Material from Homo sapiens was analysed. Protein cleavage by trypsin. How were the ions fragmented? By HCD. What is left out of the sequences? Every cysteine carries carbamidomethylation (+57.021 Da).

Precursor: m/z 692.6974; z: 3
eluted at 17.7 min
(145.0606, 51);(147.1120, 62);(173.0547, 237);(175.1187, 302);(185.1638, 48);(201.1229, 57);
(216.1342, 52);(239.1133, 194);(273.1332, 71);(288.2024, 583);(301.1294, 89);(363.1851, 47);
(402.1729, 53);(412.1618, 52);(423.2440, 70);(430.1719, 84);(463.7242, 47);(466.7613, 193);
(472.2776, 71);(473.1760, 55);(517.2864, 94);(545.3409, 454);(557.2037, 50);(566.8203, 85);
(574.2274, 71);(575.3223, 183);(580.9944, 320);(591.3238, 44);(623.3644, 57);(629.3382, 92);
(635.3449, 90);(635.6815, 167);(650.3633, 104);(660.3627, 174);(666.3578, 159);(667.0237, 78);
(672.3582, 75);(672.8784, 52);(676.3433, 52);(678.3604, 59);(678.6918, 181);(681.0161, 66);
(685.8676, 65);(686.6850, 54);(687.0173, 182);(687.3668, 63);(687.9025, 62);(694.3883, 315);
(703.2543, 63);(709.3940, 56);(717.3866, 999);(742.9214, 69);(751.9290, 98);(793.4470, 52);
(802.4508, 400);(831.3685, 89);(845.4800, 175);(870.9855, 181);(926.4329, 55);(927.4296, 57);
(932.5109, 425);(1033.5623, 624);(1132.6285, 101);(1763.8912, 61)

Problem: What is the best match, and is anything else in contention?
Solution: [Carbamyl]-EYHTEKLVTSKGDKELR [99%]

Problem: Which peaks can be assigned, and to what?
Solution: a1 at 145.0606, b1 at 173.0547, y1 at 175.1187, int VT at 201.1229, int SK at 216.1342, int HT at 239.1133, int YH-CO at 273.1332, y2 at 288.2024, int YH at 301.1294, y7(2+) at 423.2440, b7-H2O(2+) at 463.7242, y8(2+) at 466.7613, int TEKL at 472.2776, b3 at 473.1760, y9(2+) at 517.2864, y4 at 545.3409, y10(2+) at 566.8203, b4 at 574.2274, y15(3+) at 580.9944, y11(2+) at 623.3644, y16(3+) at 635.3449, y16(3+) M+1 at 635.6815, y5 at 660.3627, precursor-H2O(3+) at 686.6850, precursor-NH3(3+) at 687.0173, b5 at 703.2543, y6 at 717.3866, y13-H2O(2+) at 742.9214, y13(2+) at 751.9290, y14-H2O(2+) at 793.4470, y14(2+) at 802.4508, b6 at 831.3685, y7 at 845.4800, y15(2+) at 870.9855, b7-H2O at 926.4329, b7-NH3 at 927.4296, y8 at 932.5109, y9 at 1033.5623, y10 at 1132.6285